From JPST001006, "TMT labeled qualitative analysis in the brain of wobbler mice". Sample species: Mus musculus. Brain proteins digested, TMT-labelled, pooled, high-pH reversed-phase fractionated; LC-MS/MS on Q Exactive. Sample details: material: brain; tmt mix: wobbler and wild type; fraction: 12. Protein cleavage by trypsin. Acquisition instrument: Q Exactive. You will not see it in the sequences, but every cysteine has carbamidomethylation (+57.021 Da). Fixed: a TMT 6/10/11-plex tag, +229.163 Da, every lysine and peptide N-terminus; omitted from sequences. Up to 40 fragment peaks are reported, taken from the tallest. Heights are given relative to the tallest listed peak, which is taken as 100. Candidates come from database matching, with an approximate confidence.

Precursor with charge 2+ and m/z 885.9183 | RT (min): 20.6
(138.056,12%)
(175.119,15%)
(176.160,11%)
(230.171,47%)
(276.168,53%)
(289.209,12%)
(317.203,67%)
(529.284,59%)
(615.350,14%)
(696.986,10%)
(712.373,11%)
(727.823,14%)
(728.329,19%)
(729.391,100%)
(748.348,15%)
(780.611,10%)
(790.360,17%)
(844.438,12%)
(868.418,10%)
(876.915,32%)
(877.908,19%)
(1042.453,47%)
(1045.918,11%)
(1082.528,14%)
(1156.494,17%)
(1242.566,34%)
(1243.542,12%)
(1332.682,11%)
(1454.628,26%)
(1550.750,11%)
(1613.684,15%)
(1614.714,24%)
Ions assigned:
| m/z | ion |
|---|---|
| 175.119 | y_1+ |
| 230.171 | whole tag |
| 276.168 | y_2+ |
| 289.209 | a_1+ |
| 317.203 | b_1+ |
| 529.284 | b_3+ |
| 615.350 | y_5+ |
| 712.373 | y_6-NH3+ |
| 727.823 | y_12++ |
| 728.329 | y_12++ iso1 |
| 729.391 | y_6+ |
| 748.348 | b_11++ |
| 790.360 | b_5+ |
| 876.915 | precursor-H2O++ |
| 1042.453 | b_7+ |
| 1082.528 | y_9+ |
| 1156.494 | b_8+ |
| 1242.566 | y_10+ |
| 1454.628 | y_12+ |
Interpretation: SPDCTHDNPLETR
Estimated confidence: 99%
Next best: nothing close
PTMs: only the fixed ones
Backbone bonds with an ion: 8 of 12
Protein match: Sodium/potassium-transporting ATPase subunit alpha-3 (Atp1a3, Q6PIC6)
Taxon: Mus musculus
Neutral mass: 1769.822 Da
Stretches of unproven order: P2-D3, H6-D7, P9-E11